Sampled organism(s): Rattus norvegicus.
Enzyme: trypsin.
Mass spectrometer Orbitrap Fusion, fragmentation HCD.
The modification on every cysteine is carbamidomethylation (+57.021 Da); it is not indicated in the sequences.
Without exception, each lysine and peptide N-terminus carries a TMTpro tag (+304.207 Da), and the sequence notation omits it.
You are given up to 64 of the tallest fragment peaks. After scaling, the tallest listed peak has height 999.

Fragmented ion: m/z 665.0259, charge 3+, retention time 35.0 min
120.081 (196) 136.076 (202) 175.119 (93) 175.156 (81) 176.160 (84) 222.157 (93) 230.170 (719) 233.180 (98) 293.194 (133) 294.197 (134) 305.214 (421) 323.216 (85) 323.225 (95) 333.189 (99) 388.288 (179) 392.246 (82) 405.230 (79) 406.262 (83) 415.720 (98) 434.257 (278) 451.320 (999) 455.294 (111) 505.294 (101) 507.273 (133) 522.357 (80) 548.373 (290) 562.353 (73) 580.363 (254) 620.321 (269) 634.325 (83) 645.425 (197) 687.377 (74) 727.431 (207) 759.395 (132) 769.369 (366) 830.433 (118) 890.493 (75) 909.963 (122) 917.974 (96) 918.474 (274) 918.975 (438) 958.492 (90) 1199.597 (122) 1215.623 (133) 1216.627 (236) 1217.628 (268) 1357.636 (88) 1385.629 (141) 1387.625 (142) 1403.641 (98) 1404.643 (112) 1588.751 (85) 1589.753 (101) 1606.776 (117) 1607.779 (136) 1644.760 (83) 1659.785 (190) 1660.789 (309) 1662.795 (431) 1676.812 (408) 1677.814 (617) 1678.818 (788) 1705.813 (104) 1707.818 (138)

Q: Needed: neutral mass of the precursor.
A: First m/z − 1.00728, then × 3: 1992.056 Da.

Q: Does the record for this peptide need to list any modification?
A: No modifications to list.

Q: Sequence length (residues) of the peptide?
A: Its length is 11 residues.

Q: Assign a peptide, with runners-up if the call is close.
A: EADRAQQYFEK
Est. probability: 0.99

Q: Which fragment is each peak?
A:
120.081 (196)[immonium F] 136.076 (202)[immonium Y] 175.119 (93)[none] 175.156 (81)[none] 176.160 (84)[none] 222.157 (93)[none] 230.170 (719)[none] 233.180 (98)[none] 293.194 (133)[none] 294.197 (134)[none] 305.214 (421)[cleaved tag] 323.216 (85)[none] 323.225 (95)[none] 333.189 (99)[none] 388.288 (179)[none] 392.246 (82)[none] 405.230 (79)[none] 406.262 (83)[a1] 415.720 (98)[b5-NH3^2] 434.257 (278)[b1] 451.320 (999)[y1] 455.294 (111)[none] 505.294 (101)[b2] 507.273 (133)[none] 522.357 (80)[none] 548.373 (290)[none] 562.353 (73)[y2-H2O] 580.363 (254)[y2] 620.321 (269)[b3] 634.325 (83)[none] 645.425 (197)[none] 687.377 (74)[y8^2] 727.431 (207)[y3] 759.395 (132)[b4-NH3] 769.369 (366)[none] 830.433 (118)[b5-NH3] 890.493 (75)[y4] 909.963 (122)[none] 917.974 (96)[none] 918.474 (274)[none] 918.975 (438)[none] 958.492 (90)[b6-NH3] 1199.597 (122)[none] 1215.623 (133)[none] 1216.627 (236)[none] 1217.628 (268)[none] 1357.636 (88)[none] 1385.629 (141)[none] 1387.625 (142)[none] 1403.641 (98)[none] 1404.643 (112)[none] 1588.751 (85)[none] 1589.753 (101)[none] 1606.776 (117)[none] 1607.779 (136)[none] 1644.760 (83)[none] 1659.785 (190)[none] 1660.789 (309)[none] 1662.795 (431)[none] 1676.812 (408)[none] 1677.814 (617)[none] 1678.818 (788)[none] 1705.813 (104)[none] 1707.818 (138)[none]

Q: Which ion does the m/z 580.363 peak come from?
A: That's y2 at m/z 580.363, in other words the last 2 residues (EK), charge 1+.

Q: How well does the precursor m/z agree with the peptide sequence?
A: Theoretical m/z 665.0260; mass error -0.2 ppm.

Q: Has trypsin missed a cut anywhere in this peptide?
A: The enzyme failed to cut after R4, giving a count of 1.